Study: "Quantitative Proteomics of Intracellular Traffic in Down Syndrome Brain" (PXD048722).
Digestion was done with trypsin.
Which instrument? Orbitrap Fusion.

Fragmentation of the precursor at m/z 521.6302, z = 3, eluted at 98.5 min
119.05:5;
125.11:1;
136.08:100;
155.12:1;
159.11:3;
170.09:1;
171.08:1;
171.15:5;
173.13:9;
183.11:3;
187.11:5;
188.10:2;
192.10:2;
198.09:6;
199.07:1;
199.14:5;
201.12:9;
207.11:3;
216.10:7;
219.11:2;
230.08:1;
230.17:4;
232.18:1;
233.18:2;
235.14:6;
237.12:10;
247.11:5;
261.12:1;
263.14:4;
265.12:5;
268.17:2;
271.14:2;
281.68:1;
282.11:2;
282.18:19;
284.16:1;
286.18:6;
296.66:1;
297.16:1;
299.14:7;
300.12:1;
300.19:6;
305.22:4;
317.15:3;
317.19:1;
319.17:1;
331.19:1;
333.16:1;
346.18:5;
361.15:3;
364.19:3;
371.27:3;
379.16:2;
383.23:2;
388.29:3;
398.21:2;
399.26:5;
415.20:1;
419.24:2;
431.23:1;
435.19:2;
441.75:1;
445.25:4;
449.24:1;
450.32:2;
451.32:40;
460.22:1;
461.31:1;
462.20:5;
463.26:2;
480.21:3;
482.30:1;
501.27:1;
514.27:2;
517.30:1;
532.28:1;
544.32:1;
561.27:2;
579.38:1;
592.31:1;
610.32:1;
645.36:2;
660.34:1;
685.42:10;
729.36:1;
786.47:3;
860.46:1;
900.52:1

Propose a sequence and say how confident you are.
1. LSVVYTNTYAK(tmtpro) (99%)

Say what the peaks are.
451.32: y(1)+ +K(tmtpro)
685.42: y(3)+ +YA
786.47: y(4)+ +T
900.52: y(5)+ +N
201.12: b(2)+ +LS
300.19: b(3)+ +V
399.26: b(4)+ +V
441.75: y(5)-H2O++
183.11: b(2)-H2O+
282.18: b(3)-H2O+
544.32: b(5)-H2O+
645.36: b(6)-H2O+
860.46: b(8)-H2O+
173.13: a(2)+
371.27: a(4)+
159.11: int SV-CO
171.15: int VV-CO
187.11: int SV
188.10: int TN-CO
198.09: int TN-H2O
199.14: int VV
216.10: int TN
235.14: int VY-CO
237.12: int YT-CO
247.11: int YT-H2O
263.14: int VY
265.12: int YT
268.17: int SVV-H2O
286.18: int SVV
299.14: int TNT-H2O
317.15: int TNT
346.18: int VYT-H2O
361.15: int YTN-H2O
364.19: int VYT
379.16: int YTN
449.24: int SVVY
463.26: int VVYT
480.21: int YTNT
136.08: Y immonium
305.22: cleaved tag

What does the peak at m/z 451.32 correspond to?
m/z 451.32, ion y(1)+, the last residue (K), charge 1+.

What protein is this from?
Disintegrin and metalloproteinase domain-containing protein 22 (Adam22, Q9R1V6), residues 255 to 265.